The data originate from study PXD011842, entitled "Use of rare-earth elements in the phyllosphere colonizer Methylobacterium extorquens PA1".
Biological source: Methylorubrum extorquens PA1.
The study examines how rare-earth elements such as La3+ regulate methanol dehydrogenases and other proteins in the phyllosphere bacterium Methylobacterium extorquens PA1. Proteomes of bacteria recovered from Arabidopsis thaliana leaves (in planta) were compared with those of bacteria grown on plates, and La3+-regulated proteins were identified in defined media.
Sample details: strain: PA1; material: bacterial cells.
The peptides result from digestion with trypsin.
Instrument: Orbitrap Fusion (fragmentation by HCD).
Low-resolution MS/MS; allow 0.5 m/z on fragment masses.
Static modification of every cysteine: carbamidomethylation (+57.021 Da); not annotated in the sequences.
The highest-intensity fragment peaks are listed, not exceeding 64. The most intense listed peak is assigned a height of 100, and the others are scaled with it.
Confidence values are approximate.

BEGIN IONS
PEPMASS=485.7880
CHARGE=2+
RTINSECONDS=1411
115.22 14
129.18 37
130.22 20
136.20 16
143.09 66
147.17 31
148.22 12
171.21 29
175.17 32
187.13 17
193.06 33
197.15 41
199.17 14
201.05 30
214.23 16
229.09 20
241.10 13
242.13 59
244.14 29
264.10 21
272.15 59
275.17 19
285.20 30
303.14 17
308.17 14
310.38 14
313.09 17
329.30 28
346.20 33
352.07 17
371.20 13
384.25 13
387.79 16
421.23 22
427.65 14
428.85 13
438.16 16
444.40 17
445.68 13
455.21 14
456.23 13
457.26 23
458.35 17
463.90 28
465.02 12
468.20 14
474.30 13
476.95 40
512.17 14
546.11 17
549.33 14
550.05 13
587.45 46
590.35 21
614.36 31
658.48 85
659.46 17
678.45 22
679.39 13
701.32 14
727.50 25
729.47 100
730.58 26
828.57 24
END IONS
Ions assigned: 115.22 = a2 | 129.18 = y1-H2O | 143.09 = b2 | 147.17 = y1 | 214.23 = a3 | 242.13 = b3 | 275.17 = y3 | 285.20 = a4 | 313.09 = b4 | 346.20 = y4 | 384.25 = b5 | 457.26 = y5-NH3 | 474.30 = y5 | 476.95 = precursor-H2O 2+ | 587.45 = y6 | 658.48 = y7 | 659.46 = y7 13C | 678.45 = b8-H2O | 729.47 = y8 | 730.58 = y8 13C | 828.57 = y9
Assignment: AAVAAIQAGAK, 99%
Modifications: none | Molecular formula: C42H75N13O13 | Theoretical neutral mass: 969.5607 Da | Bonds covered: 8 of 10 | Order not shown by the fragments: G9-A10